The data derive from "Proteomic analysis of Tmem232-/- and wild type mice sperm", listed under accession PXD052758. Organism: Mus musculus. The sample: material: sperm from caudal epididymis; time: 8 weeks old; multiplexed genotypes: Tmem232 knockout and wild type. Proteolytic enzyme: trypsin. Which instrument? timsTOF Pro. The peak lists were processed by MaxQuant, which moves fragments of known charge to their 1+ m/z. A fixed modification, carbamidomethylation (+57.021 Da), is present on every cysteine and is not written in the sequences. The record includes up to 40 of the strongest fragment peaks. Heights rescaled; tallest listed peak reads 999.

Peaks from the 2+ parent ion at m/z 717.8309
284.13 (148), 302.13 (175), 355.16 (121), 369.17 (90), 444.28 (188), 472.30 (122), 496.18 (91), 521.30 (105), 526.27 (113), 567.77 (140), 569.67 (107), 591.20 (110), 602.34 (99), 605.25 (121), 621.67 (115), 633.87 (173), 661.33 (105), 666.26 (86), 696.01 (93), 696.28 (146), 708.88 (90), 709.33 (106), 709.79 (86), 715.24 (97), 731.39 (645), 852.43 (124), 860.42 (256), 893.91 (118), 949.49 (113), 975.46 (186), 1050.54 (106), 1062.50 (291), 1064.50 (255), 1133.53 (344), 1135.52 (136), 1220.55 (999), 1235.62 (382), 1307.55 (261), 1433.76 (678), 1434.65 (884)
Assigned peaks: 1220.55 y11+, 1434.65 precursor+, 731.39 y6+, 1133.53 y10+, 1062.50 y9+, 860.42 y7+, 975.46 y8+, 302.13 b3+, 284.13 b3-H2O+, 355.16 b4-H2O+, 709.33 precursor-NH3++, 602.34 y5+
Peptide candidates:
1. DVSASDEEMARPK (prob. 99%)
Error: +1.1 ppm; Explained intensity: 49%; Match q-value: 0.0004; Cleavage: one end was not made by the enzyme; Stretches of unproven order: D1-V2, M9-K13